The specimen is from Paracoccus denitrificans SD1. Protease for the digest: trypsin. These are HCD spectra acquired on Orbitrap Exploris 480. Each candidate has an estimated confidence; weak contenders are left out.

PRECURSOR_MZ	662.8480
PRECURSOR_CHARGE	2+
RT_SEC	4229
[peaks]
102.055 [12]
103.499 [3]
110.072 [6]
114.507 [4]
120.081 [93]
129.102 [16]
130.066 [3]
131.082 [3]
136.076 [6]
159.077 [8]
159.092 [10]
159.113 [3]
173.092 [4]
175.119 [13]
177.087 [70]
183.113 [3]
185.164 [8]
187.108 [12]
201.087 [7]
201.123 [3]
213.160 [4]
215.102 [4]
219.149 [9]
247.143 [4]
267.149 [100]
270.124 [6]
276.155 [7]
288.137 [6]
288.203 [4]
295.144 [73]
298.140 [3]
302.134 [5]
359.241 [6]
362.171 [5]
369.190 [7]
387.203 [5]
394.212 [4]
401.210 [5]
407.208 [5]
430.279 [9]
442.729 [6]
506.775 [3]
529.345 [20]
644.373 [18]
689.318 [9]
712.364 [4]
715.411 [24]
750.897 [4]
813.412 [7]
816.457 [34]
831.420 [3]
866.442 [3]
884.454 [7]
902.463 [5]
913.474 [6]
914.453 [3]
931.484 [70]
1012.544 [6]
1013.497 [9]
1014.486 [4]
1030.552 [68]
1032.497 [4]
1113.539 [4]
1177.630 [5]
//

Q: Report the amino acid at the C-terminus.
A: Arginine (R).

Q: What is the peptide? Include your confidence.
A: FFVDTADVAAIR
Posterior probability: 0.99

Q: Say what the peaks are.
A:
y1	175.119
y2	288.203
y3	359.241
y4	430.279
y5	529.345
y6	644.373
y7	715.411
y8	816.457
y9	931.484
y10	1030.552
y11	1177.630
b2	295.144
b3	394.212
y9-H2O	913.474
y9-NH3	914.453
y10-H2O	1012.544
y10-H2O 2+	506.775
a2	267.149
int TA	173.092
int VD-CO	187.108
int VD	215.102
int FV-CO	219.149
int FV	247.143
int FVD	362.171
imm F	120.081

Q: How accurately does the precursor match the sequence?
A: Calculated m/z 662.8484 implies an error of -0.6 ppm.

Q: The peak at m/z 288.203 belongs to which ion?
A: At m/z 288.203: y2, corresponding to the last 2 residues (IR), charge 1+.

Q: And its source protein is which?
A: Probable transaldolase (tal, A1B4Z2), residues 3 to 14.